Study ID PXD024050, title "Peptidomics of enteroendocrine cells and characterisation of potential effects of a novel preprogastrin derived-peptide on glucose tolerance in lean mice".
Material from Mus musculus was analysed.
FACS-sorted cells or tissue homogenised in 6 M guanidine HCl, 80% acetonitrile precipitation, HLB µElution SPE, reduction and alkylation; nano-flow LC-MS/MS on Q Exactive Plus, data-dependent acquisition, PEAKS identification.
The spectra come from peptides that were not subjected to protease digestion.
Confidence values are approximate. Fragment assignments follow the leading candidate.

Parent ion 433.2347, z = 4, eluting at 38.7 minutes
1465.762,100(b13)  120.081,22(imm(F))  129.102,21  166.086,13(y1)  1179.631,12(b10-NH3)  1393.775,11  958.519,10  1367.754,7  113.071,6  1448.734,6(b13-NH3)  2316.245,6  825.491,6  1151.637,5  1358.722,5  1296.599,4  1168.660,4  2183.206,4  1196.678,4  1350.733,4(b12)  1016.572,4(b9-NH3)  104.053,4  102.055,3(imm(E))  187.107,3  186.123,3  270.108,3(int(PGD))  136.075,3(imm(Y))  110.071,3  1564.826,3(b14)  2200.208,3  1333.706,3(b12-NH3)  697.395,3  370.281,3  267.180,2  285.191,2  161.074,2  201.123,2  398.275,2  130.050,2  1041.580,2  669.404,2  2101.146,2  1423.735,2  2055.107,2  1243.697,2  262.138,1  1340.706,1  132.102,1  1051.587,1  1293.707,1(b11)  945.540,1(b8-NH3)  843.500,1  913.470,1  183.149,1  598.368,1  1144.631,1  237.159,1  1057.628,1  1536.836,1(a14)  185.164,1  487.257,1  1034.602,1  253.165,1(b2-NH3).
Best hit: LRRPPGREAYPGDVF
Certainty: high, 90%
PTMs: none | Formula: C78H120N24O21 | Mass error: +2.1 ppm | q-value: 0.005 | Source protein: ATP synthase F(1) complex subunit alpha, mitochondrial (Atp5f1a, Q03265) | Order taken from the database: L1-P11